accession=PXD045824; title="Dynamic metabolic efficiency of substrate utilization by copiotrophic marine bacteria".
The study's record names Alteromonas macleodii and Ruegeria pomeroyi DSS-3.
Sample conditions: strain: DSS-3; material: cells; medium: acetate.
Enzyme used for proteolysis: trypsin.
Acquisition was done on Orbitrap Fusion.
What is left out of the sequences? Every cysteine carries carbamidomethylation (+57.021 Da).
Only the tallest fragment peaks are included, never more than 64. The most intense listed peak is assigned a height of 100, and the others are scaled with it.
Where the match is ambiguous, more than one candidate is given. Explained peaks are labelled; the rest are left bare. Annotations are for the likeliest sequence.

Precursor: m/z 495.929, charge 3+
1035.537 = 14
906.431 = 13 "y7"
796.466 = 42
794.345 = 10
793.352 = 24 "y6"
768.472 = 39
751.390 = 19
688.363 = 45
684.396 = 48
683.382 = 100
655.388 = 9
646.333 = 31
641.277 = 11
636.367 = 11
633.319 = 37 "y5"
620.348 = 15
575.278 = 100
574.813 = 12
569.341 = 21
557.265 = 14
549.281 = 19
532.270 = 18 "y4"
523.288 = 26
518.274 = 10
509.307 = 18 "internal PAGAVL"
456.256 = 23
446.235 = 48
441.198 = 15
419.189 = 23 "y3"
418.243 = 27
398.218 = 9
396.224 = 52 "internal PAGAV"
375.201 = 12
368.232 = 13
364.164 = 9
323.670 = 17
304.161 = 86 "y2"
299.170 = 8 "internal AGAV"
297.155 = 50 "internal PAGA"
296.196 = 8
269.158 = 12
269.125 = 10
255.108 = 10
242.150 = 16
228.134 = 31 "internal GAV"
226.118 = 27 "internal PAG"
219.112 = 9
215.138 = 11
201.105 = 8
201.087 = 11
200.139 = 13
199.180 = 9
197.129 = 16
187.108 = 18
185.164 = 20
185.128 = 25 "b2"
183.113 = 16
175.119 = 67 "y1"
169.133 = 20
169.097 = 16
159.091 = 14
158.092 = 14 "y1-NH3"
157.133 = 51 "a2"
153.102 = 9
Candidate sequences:
#1 ALPAGAVLCTLDER | secure
PTMs: only the fixed ones
Chemical formula: C63H108N18O21S
Calculated monoisotopic mass: 1484.7657 Da
Intensity explained: 35%
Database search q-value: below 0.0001
Protein: Ribosomal RNA large subunit methyltransferase H (rlmH, Q5LX20)
Organism: Ruegeria pomeroyi
Measured neutral mass: 1484.765 Da
Residues whose order the peaks leave open: A1-L2, P3-V7
Likely co-fragmented peptide: DRLALNIIEAAER, 3+, precursor 495.28. Ions: 375.20 = y3; 446.24 = y4; 456.26 = b4; 569.34 = b5; 575.28 = y5; 683.38 = b6; 688.36 = y6; 796.47 = b7